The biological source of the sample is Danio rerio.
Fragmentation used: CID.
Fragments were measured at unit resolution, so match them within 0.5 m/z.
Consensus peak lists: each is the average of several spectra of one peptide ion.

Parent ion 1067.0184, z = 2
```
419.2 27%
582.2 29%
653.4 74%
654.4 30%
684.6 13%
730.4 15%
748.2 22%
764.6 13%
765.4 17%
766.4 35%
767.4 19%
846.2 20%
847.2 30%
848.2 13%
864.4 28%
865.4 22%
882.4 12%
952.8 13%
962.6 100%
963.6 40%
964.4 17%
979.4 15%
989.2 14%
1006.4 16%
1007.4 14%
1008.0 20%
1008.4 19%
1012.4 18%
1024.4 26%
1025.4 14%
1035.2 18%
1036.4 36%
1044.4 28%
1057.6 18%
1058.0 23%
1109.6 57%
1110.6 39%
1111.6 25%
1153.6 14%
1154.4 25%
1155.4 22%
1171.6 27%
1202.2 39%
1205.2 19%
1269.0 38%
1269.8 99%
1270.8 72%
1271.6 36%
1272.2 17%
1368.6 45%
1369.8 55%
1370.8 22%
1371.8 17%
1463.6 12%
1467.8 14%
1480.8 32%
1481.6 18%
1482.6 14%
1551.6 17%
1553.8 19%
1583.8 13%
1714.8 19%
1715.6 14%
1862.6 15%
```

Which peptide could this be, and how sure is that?
1) NFSMADVVC(cam)FPVIAYFPR (near certain, 99%)

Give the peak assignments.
{"419.2": "y3+", "582.2": "y4+", "653.4": "y5+", "654.4": "y5+ isotope", "748.2": "b7-NH3+", "765.4": "b7+", "766.4": "y6+", "767.4": "y6+ isotope", "846.2": "b8-H2O+", "864.4": "b8+", "962.6": "y8+", "963.6": "y8+ isotope", "1006.4": "b9-H2O+", "1024.4": "b9+", "1025.4": "b9+ isotope", "1058.0": "prec-H2O++", "1109.6": "y9+", "1110.6": "y9+ isotope", "1153.6": "b10-H2O+", "1154.4": "b10-NH3+", "1155.4": "b10-NH3+ isotope", "1171.6": "b10+", "1269.8": "y10+", "1270.8": "y10+ isotope", "1368.6": "y11+", "1463.6": "b13-NH3+", "1467.8": "y12+", "1480.8": "b13+", "1551.6": "b14+", "1714.8": "b15+"}

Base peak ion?
The identity of the m/z 962.6 peak is y8+: the last 8 residues (PVIAYFPR), charge 1+.

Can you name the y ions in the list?
y3, y4, y5, y6, y8, y9, y10, y11 and y12.